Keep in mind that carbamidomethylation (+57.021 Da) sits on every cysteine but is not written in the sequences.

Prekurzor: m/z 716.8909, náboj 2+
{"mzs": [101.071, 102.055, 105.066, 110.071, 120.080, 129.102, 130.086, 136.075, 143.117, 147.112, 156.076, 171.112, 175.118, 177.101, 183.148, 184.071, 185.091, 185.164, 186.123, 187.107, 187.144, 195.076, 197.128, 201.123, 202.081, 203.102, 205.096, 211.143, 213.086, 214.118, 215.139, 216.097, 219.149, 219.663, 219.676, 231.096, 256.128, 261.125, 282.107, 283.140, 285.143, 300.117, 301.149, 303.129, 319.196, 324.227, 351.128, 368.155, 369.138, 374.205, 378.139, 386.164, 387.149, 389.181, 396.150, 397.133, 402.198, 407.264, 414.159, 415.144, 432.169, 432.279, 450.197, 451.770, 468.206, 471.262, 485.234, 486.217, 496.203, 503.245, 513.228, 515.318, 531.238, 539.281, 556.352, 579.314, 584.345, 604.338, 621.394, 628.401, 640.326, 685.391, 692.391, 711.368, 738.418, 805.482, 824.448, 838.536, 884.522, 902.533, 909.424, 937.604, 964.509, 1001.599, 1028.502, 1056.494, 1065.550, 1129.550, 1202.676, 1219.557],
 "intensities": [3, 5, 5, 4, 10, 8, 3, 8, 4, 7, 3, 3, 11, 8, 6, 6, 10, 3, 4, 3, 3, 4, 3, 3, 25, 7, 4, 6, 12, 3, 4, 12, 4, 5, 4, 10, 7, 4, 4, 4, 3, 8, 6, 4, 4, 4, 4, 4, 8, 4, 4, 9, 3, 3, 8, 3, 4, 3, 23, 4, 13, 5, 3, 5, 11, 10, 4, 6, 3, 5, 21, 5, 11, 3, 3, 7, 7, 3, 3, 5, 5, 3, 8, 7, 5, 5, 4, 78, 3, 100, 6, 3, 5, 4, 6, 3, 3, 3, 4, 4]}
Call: ETSNVPIIM[Oxidation]LTAK
P(correct): 99%
Molecular formula: C62H109N15O21S
Bond coverage: 9 of 12
Observed mass: 1431.767 Da
Peaks accounted for: 147.112 = y1; 319.196 = y3; 432.279 = y4; 579.314 = y5; 692.391 = y6; 805.482 = y7; 902.533 = y8; 451.770 = y8(2+); 1001.599 = y9; 1202.676 = y11; 231.096 = b2; 432.169 = b4; 531.238 = b5; 129.102 = y1-18; 130.086 = y1-17; 201.123 = y2-17; 515.318 = y5-64; 628.401 = y6-64; 838.536 = y8-64; 884.522 = y8-18; 937.604 = y9-64; 213.086 = b2-18; 300.117 = b3-18; 414.159 = b4-18; 415.144 = b4-17; 513.228 = b5-18; 102.055 = a1; 203.102 = a2; 503.245 = a5; 283.140 = internal-SNV-18; 301.149 = internal-SNV; 303.129 = internal-TSN; 324.227 = internal-PII; 402.198 = internal-TSNV; 471.262 = internal-PIIM[Oxidation]; 584.345 = internal-PIIM[Oxidation]L; 685.391 = internal-PIIM[Oxidation]LT

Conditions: Experimental condition: organism: Homo sapiens; material: ancient dental calculus; protein fraction: insoluble (GuHCl). Peptides were produced with trypsin as the protease.